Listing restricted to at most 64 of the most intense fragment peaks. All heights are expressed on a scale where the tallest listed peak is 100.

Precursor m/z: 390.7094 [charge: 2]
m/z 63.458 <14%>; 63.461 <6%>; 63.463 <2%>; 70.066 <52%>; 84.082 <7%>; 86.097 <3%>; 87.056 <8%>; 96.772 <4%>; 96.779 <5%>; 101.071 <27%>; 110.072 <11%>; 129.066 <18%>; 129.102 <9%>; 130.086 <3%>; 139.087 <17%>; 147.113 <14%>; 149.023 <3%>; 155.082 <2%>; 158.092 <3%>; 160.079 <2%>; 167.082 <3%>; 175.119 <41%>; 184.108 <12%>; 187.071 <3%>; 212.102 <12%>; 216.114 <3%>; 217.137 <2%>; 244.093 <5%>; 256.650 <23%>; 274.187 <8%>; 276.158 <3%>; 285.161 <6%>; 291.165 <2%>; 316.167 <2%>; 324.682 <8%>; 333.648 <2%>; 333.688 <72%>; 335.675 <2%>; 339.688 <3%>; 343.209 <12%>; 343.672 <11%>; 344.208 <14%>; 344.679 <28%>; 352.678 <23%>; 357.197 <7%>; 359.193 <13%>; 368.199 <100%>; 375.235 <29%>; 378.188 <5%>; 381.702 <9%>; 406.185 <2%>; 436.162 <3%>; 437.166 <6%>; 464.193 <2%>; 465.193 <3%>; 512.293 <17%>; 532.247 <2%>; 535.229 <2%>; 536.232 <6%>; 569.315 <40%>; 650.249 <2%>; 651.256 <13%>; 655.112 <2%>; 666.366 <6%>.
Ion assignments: 333.688 (y6++); 70.066 (immonium P); 175.119 (y1); 569.315 (y5); 375.235 (y3); 256.650 (y4++); 512.293 (y4); 184.108 (a2); 212.102 (b2); 110.072 (immonium H); 381.702 (parent-H2O++); 274.187 (y2); 324.682 (y6-H2O++); 87.056 (a1); 285.161 (y5++); 666.366 (y6); 378.188 (a4); 158.092 (y1-NH3); 276.158 (y5-H2O++); 155.082 (internal PG); 406.185 (b4)
Sequences that fit: {"[Carbamidomethyl]-GPGHTVR": "very likely, 85%"}
Modifications: carbamidomethylation on the N-terminus
Precursor error: +0.5 ppm
Matched intensity: 47%
Bonds covered: 6 of 6
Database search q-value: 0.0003

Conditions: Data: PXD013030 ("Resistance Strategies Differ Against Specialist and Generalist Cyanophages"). Sample details: organism: Synechococcus; treatment: cyanophage infection. Cleavage enzyme: trypsin. The measurements used Q Exactive as the mass spectrometer and HCD for fragmentation.